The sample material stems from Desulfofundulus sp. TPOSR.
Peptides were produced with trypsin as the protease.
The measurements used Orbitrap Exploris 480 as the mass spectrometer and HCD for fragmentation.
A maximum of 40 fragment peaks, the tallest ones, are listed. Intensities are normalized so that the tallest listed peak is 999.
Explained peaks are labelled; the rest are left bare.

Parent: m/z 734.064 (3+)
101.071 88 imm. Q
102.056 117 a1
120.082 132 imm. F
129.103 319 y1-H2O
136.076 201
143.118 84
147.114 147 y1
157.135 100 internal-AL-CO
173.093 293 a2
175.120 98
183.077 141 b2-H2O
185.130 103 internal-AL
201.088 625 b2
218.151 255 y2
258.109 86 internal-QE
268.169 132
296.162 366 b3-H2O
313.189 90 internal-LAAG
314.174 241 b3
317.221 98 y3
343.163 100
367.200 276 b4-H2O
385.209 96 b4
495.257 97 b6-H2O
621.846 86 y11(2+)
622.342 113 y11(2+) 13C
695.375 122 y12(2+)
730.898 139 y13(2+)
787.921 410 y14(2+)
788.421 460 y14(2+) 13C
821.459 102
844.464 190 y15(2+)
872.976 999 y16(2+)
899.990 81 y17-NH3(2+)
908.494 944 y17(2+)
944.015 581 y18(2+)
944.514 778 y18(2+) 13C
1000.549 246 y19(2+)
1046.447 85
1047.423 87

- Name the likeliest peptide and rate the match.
  EALAAGINAFGENRVQELVAK [confident]